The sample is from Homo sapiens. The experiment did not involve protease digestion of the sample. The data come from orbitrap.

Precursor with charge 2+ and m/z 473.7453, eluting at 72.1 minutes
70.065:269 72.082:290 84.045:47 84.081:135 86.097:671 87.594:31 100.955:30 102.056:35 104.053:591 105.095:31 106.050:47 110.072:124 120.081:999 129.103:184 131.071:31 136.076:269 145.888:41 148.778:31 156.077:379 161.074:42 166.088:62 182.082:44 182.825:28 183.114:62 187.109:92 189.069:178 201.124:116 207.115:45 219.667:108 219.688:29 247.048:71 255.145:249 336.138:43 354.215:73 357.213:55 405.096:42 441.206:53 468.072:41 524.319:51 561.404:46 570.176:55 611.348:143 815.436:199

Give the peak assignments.
m/z 156.077: y1
m/z 255.145: y2
m/z 354.215: y3
m/z 524.319: y5
m/z 611.348: y6
m/z 815.436: y8
m/z 189.069: b2
m/z 336.138: b3
m/z 161.074: a2
m/z 357.213: internal-SGIV
m/z 72.082: immonium V
m/z 86.097: immonium L/I
m/z 104.053: immonium M
m/z 110.072: immonium H
m/z 120.081: immonium F

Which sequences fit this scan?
{"MGFSGIVVH": "99%"}

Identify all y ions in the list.
y1, y2, y3, y5, y6 and y8.

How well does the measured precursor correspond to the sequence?
The error is +1.9 ppm relative to the theoretical m/z of 473.7444.